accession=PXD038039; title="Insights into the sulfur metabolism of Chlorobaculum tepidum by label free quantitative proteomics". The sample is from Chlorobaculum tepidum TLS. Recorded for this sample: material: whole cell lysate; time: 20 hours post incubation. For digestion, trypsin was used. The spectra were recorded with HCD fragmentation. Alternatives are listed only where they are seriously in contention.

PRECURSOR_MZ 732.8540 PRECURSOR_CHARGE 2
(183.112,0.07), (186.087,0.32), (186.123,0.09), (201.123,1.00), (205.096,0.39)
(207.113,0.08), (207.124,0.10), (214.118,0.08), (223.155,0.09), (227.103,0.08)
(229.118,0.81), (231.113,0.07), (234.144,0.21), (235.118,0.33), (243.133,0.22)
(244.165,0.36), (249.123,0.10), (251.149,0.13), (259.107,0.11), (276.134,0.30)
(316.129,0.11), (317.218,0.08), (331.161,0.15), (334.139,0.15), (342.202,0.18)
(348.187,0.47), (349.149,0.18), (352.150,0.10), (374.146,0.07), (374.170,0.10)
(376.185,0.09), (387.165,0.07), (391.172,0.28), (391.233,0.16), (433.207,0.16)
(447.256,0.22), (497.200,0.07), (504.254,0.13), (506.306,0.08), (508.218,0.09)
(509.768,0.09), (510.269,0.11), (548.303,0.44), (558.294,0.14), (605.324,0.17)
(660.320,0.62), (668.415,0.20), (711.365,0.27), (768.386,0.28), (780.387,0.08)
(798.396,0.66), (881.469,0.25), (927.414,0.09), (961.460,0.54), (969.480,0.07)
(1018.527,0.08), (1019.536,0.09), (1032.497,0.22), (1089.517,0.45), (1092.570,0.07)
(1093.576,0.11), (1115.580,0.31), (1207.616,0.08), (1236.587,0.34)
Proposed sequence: VEFGAYSYTVNSK (99%)
Modifications: none
Chemical formula: C67H97N15O22
Calculated monoisotopic mass: 1463.6933 Da
Error: +0.1 ppm
Intensity explained: 54%
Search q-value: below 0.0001
Organism: Chlorobaculum tepidum
Neutral mass: 1463.693 Da
Order not shown by the fragments: V1-E2, S12-K13
Assigned peaks:
ion	m/z
y2	234.144
y3	348.187
y4	447.256
y5	548.303
y6	711.365
y7	798.396
y8	961.460
y9	1032.497
y10	1089.517
y11	1236.587
b2	229.118
b3	376.185
b4	433.207
y3-NH3	331.161
y7-H2O	780.387
a2	201.123
internal VN-CO	186.123
internal FG	205.096
internal VN	214.118
internal FGA	276.134
internal EFG-H2O	316.129
internal EFG	334.139
internal SYT	352.150